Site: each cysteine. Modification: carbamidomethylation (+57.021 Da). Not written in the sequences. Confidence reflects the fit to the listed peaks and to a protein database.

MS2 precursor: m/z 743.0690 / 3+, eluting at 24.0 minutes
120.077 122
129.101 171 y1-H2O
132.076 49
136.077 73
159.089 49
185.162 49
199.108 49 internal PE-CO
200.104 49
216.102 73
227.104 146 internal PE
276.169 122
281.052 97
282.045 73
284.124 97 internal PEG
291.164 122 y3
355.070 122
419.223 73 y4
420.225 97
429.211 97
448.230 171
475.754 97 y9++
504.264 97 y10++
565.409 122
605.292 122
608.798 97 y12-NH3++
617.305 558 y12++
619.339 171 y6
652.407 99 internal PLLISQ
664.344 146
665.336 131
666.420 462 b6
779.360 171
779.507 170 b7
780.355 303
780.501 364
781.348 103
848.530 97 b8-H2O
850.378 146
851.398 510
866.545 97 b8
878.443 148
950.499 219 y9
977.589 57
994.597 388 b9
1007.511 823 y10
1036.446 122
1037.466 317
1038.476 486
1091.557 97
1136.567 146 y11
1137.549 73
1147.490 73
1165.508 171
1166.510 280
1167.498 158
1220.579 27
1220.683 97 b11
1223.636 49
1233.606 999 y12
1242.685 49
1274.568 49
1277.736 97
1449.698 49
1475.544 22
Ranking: {"DVKPLLISQPEGPSFTVQGSK": "99%"}
Modified residues: none
Calculated monoisotopic mass: 2226.1896 Da
Matched intensity: 48%
Precursor neutral mass: 2226.185 Da
Stretches of unproven order: D1-L6, P13-F15, T16-V17, G19-K21

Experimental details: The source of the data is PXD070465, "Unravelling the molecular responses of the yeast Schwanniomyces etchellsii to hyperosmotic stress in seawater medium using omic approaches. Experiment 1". Sample conditions: organism: Schwanniomyces etchellsii; strain: CECT 11406; material: yeast cells. Digestion protease: trypsin. Acquisition was done on TripleTOF 6600+.